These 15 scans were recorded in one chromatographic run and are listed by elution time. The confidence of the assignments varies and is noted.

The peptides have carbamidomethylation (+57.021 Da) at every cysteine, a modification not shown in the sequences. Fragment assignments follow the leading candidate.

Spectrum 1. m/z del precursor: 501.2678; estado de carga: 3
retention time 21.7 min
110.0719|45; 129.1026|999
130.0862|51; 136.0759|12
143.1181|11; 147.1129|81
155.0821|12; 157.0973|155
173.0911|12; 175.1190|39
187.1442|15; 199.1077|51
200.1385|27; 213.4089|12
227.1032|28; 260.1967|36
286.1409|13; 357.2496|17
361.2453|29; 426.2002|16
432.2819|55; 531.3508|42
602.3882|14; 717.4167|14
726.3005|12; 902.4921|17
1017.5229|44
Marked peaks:
ion	m/z
y1	147.1129
y2	260.1967
y3	361.2453
y4	432.2819
y5	531.3508
y6	602.3882
y7	717.4167
y9	902.4921
y10	1017.5229
b2	157.0973
b3	286.1409
y1-17	130.0862
a2	129.1026
int AT-18	155.0821
int AT	173.0911
int AK	200.1385
Candidates:
- GVEAKN[+0.9840]GQDAVATLK (prob. 0.90)
Mods: deamidation on N6

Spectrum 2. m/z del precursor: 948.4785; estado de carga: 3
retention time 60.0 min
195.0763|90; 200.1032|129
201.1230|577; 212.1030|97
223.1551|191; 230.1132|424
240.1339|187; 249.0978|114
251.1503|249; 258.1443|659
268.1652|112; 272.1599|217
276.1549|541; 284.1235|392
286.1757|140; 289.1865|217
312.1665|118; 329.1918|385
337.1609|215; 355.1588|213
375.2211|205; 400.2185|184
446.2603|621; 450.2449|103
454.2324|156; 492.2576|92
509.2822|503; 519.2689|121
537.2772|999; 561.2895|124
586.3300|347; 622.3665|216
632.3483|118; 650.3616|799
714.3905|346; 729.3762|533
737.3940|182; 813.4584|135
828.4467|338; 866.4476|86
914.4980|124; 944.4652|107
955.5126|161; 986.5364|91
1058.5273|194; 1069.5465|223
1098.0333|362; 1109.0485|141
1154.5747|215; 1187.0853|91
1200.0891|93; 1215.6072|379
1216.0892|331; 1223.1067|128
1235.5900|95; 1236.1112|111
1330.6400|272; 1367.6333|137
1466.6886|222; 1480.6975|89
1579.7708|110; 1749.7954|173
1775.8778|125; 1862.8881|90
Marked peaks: none made
Candidates: no reliable match

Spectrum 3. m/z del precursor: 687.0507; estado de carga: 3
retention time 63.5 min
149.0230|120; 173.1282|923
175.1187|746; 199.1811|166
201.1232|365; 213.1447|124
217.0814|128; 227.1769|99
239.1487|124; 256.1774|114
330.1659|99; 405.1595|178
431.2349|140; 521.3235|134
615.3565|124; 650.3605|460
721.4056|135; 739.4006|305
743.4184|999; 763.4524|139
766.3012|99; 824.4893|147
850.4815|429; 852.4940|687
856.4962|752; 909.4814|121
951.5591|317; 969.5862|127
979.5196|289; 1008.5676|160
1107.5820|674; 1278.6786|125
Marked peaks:
ion	m/z
y1	175.1187
y4	521.3235
y5	650.3605
y6	763.4524
y7	850.4815
y8	979.5196
y10	1107.5820
b2	256.1774
b7	739.4006
b8	852.4940
b9	951.5591
b10	1008.5676
b2-17	239.1487
b7-18	721.4056
b13-17	1278.6786
int LS-28	173.1282
int LS	201.1232
int ES	217.0814
int ELS	330.1659
Candidates:
- VRPGELSLVGAESIEAFKR via the M+1 peak (prob. 0.99)
Mods: none

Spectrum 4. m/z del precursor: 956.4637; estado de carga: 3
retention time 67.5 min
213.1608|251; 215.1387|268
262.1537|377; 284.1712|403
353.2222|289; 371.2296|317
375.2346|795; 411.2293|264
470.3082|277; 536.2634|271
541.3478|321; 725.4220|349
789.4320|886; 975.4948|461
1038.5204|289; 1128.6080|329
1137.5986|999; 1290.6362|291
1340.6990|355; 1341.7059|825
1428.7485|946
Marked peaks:
ion	m/z
y2	262.1537
y3	375.2346
y7	789.4320
y9	975.4948
b9	1038.5204
b10	1137.5986
int AVLS	371.2296
Candidates:
- ARDLPDEQIVYMSTGSQGEPM[+15.9949]AVLSR via the M+1 peak (prob. 0.60)

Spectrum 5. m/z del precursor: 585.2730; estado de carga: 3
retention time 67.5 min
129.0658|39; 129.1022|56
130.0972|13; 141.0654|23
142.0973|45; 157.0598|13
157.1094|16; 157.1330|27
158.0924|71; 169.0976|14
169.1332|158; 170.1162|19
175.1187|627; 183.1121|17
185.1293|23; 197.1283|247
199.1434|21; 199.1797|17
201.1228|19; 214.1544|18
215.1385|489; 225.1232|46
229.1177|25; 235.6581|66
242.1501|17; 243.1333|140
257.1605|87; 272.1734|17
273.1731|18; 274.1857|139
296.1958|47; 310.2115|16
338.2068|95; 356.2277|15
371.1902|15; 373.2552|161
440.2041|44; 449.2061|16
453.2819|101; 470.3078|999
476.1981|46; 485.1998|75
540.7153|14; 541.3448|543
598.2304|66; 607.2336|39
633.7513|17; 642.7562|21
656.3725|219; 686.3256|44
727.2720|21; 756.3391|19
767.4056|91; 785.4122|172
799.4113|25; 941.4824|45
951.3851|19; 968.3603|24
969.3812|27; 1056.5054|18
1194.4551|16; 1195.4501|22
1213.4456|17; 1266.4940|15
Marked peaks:
ion	m/z
y1	175.1187
y2	274.1857
y3	373.2552
y4	470.3078
y4^2	235.6581
y5	541.3448
y6	656.3725
y7	785.4122
y14^2	756.3391
b2	243.1333
y1-18	157.1094
y1-17	158.0924
y2-17	257.1605
y3-17	356.2277
y4-17	453.2819
y7-18	767.4056
b2-18	225.1232
b3-18	338.2068
b9-18	951.3851
b11-18	1195.4501
b12-18	1266.4940
a2	215.1385
int AG	129.0658
int LA-28	157.1330
int AP	169.0976
int PV-28	169.1332
int LA	185.1293
int PV	197.1283
int VV	199.1434
int LAG	242.1501
int PVV	296.1958
Candidates:
- ELLAGQGFDEDAPVVR plus a calcium ion in place of two protons (+37.947 Da), site not determined (prob. 0.90)

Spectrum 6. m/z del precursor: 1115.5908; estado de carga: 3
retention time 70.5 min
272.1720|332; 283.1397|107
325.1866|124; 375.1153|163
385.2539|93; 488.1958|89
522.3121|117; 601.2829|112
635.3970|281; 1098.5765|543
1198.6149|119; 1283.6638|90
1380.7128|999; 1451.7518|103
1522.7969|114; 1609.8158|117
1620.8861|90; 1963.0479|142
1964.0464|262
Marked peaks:
ion	m/z
y2	272.1720
y3	385.2539
y4	522.3121
y5	635.3970
y9	1098.5765
y11	1283.6638
y12	1380.7128
y14	1609.8158
b4	375.1153
b5	488.1958
b6	601.2829
b19	1963.0479
int QPG	283.1397
int PGVA	325.1866
b19 isotope	1964.0464
Candidates:
- DSGDILLERPTPGVAVLTQPGQPNHDLHLPR via the M+2 peak (prob. 0.90)
Mods: none

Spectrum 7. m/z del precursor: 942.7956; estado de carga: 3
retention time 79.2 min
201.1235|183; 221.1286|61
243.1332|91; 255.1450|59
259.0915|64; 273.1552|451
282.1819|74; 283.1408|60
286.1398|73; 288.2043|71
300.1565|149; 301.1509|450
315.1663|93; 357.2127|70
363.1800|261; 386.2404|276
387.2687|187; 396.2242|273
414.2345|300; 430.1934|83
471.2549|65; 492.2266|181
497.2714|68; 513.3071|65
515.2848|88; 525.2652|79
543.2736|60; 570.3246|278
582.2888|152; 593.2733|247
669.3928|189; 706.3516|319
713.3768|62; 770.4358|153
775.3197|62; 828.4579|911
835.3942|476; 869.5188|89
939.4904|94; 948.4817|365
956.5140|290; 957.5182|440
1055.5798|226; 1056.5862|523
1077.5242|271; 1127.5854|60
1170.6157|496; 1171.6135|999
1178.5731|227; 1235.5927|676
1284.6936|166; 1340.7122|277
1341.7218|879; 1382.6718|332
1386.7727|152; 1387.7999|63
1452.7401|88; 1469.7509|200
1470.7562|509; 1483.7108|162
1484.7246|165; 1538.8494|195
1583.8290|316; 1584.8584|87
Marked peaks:
ion	m/z
y3	363.1800
y4	492.2266
y5	593.2733
y6	706.3516
y7	835.3942
y8	948.4817
y9	1077.5242
y10	1178.5731
y11	1235.5927
y12	1382.6718
y13	1483.7108
b4	414.2345
b5	471.2549
b6	570.3246
b7	669.3928
b8	770.4358
b9	869.5188
b11	1127.5854
b4-18	396.2242
a4	386.2404
int EGV	286.1398
int GKE	315.1663
int GVVT	357.2127
y13 isotope	1484.7246
Candidates:
- VGKEGVVTVEESQ[+0.9840]TFGTELELTEGMR (prob. 0.50)
- VGKEGVVTVEESQTFGTELELTEGMR via the M+1 peak (prob. 0.40)
A deamidated peptide is hard to tell from a heavier isotope of the unmodified one.

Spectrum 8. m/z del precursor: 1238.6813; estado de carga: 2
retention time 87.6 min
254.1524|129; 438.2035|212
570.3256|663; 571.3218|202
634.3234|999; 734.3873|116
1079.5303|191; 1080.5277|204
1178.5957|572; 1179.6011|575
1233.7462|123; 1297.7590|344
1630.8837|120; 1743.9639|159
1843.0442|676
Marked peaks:
ion	m/z
y4	438.2035
y6	634.3234
y13	1297.7590
b10	1079.5303
b11	1178.5957
y6-64	570.3256
b3-18	254.1524
b10 isotope	1080.5277
b11 isotope	1179.6011
Candidates:
- VATVAWANHEVPLALGIVPVGM[+15.9949]SK via the M+1 peak (prob. 0.60)

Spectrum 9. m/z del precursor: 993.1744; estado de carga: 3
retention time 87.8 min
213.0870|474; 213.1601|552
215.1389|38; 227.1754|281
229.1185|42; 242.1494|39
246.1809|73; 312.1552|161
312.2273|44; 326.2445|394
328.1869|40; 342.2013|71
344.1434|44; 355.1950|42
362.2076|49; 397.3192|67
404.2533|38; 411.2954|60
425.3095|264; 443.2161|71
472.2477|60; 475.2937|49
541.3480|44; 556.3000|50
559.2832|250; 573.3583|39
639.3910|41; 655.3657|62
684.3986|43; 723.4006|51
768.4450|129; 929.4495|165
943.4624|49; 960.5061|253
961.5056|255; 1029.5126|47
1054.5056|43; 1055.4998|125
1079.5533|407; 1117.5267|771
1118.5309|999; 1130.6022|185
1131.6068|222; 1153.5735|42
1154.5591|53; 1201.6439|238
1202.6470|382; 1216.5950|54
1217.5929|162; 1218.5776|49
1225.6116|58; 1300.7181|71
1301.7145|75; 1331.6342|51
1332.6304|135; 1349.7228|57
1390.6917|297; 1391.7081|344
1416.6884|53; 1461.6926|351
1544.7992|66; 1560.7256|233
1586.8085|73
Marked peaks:
ion	m/z
y4	404.2533
y5	475.2937
y7	723.4006
y10	1079.5533
y13	1390.6917
b3	362.2076
b8	929.4495
b11	1216.5950
b21-17^2	1118.5309
int AGL	242.1494
int PDV	312.1552
b11 isotope	1217.5929
Candidates:
- VVYPGFEHVSTAQVAPDVPCVTFAGLSK via the M+2 peak (prob. 0.75)
- VVYPGFEHVSTAQ[+0.9840]VAPDVPCVTFAGLSK via the M+1 peak (prob. 0.15)
A deamidated peptide is hard to tell from a heavier isotope of the unmodified one.

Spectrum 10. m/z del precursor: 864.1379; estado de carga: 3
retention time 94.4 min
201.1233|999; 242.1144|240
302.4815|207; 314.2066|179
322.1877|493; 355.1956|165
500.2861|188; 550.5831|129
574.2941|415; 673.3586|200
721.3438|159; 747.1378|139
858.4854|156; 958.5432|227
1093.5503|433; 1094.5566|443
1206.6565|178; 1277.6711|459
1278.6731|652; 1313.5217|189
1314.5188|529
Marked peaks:
ion	m/z
y7	574.2941
y8	673.3586
y11	958.5432
b10	1093.5503
b11	1206.6565
b12	1277.6711
int PGS	242.1144
int PGSL	355.1956
b10 isotope	1094.5566
b12 isotope	1278.6731
Candidates:
- AEILHSVDLDLAPGSLTAIVGANGAGK via the M+1 peak (prob. 0.60)

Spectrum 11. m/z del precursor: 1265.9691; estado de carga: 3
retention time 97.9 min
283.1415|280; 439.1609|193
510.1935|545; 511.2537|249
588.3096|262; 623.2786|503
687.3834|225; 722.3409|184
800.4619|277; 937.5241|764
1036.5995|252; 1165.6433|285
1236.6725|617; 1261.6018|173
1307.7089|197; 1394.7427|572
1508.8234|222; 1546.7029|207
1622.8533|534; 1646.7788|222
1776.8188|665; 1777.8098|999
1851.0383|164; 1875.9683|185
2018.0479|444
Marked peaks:
ion	m/z
y5	588.3096
y6	687.3834
y7	800.4619
y8	937.5241
y9	1036.5995
y10	1165.6433
y11	1236.6725
y12	1307.7089
y13	1394.7427
y15	1622.8533
y19	2018.0479
b4	439.1609
b5	510.1935
b6	623.2786
b7	722.3409
b12	1261.6018
b15	1546.7029
b17	1776.8188
int PAN	283.1415
int PANID	511.2537
b17 isotope	1777.8098
Candidates:
- DAHDAIVHSSVEGLDVMPANIDLSAAEVHLVNEVAR via the M+2 peak (prob. 0.90)
Mods: none

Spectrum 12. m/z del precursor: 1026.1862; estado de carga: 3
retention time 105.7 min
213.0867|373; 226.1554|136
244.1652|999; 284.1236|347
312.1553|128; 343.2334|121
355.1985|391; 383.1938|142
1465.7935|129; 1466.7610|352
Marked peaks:
ion	m/z
y2	244.1652
y3	343.2334
b3	284.1236
b4	383.1938
y2-18	226.1554
a4	355.1985
int PD	213.0867
int PDV	312.1553
Candidates:
- APDVYTSSANLYDLVNAGSVHELDSIVPK via the M+2 peak (prob. 0.45)
- APDVYTSSANLYDLVN[+0.9840]AGSVHELDSIVPK via the M+1 peak (prob. 0.15)
A deamidated peptide is hard to tell from a heavier isotope of the unmodified one.

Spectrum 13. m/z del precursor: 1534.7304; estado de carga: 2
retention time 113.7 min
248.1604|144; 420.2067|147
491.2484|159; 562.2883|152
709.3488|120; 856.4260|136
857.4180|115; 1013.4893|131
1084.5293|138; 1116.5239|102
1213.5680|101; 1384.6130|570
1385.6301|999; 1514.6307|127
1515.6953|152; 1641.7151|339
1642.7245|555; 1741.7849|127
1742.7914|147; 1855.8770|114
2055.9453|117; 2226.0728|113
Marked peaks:
ion	m/z
y2	248.1604
y4	420.2067
y5	491.2484
y6	562.2883
y7	709.3488
y8	856.4260
y13	1384.6130
y16	1641.7151
b10	1013.4893
b11	1084.5293
b12	1213.5680
y16 isotope	1642.7245
Candidates:
- NLSEAEQAGLAELVGAEPGDCVFFAAGDTK via the M+2 peak (prob. 0.90)
Mods: only the fixed ones

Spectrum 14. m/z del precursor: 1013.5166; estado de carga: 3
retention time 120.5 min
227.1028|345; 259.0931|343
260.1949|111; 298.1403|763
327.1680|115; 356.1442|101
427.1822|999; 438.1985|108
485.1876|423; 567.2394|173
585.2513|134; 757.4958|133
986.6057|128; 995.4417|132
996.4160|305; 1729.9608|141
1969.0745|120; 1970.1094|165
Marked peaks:
ion	m/z
y2	260.1949
y6	757.4958
b4	327.1680
b6	585.2513
b5-18	438.1985
b6-18	567.2394
Candidates:
- GTPAEEPEEEPAAATESELLVEIRDLLK via the M+2 peak (prob. 0.60)

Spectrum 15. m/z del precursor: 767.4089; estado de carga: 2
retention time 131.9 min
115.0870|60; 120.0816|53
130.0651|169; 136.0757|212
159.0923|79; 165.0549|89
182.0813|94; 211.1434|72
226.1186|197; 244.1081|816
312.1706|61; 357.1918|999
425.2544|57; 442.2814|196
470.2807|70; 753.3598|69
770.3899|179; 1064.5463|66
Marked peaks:
ion	m/z
y1	182.0813
y9	1064.5463
b2	244.1081
b3	357.1918
b4	470.2807
a4	442.2814
int IP	211.1434
int PQ	226.1186
imm Y	136.0757
imm W	159.0923
Candidates:
- WGLIPLYNGPQIY (prob. 0.75)

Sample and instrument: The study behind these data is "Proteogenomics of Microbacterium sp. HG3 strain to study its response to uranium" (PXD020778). The material is from Microbacterium sp. The peptides come from proteins digested with trypsin. Instrument: Q Exactive HF.